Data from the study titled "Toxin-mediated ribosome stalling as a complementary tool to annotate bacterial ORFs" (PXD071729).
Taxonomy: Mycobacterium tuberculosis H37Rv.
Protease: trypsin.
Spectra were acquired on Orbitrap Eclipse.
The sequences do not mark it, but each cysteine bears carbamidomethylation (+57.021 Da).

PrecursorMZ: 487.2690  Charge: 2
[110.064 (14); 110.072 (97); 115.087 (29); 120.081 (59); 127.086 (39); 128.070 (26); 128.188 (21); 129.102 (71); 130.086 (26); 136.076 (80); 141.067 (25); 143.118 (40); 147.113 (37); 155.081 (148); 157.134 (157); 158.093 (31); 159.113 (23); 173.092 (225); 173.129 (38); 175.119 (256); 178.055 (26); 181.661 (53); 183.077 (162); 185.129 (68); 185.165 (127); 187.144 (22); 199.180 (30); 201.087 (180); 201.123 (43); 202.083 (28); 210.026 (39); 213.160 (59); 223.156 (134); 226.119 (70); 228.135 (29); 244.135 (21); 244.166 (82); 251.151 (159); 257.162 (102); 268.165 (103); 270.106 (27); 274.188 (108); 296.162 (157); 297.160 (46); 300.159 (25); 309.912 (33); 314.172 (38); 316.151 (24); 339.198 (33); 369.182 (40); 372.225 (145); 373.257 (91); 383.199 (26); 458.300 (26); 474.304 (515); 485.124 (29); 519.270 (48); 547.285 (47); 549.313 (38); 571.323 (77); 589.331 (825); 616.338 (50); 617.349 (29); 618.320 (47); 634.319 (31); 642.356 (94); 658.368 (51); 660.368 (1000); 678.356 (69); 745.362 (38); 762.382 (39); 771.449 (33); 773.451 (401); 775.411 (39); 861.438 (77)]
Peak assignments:
m/z 660.368: y6
m/z 589.331: y5
m/z 474.304: y4
m/z 773.451: y7
m/z 175.119: y1
m/z 173.092: a2
m/z 201.087: b2
m/z 183.077: b2-H2O
m/z 296.162: b3-H2O
m/z 157.134: internal-AL-CO
m/z 274.188: y2
m/z 257.162: y2-NH3
m/z 642.356: y6-H2O
m/z 373.257: y3
m/z 571.323: y5-H2O
m/z 185.129: internal-AL
m/z 201.123: internal-TV
m/z 173.129: internal-TV-CO
m/z 314.172: b3
m/z 158.093: y1-NH3
m/z 316.151: internal-DTV
Match: EALADTVVR
How sure: firm, 99%
Chemical formula: C41H72N12O15
Monoisotopic mass: 972.5240 Da
Matched intensity: 62%
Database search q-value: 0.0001
Order not shown by the fragments: E1-A2